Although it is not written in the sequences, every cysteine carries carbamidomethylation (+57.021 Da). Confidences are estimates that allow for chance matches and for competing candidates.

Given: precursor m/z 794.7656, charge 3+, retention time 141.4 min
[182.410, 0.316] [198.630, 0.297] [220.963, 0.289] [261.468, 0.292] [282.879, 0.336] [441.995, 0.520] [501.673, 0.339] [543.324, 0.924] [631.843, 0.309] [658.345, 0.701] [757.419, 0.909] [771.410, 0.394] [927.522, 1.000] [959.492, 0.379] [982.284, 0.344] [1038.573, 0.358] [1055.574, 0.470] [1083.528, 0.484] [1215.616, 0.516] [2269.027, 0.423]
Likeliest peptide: ERVCLLQDSLLQGLVDSPALR, probable, 90%
Mods: only the fixed ones | Theoretical neutral mass: 2381.2737 Da | Precursor error: +0.5 ppm | Share of listed intensity explained: 55% | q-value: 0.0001 | Protein: Fatty acid synthase (FASN, A0A671VFH0) | Location: 1213-1233 | Organism: Sparus aurata
Labelled peaks: 543.32 is y5 | 658.35 is b5 | 757.42 is y7 | 771.41 is b6 | 927.52 is y9 | 1038.57 is y10-NH3 | 1055.57 is y10 | 1083.53 is b9-H2O

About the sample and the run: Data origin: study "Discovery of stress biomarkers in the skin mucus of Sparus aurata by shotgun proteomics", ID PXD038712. The sample originates from Sparus aurata. Conditions of this sample: material: skin mucus; treatment: hypoxia. The protease here was trypsin. Instrument = Q Exactive.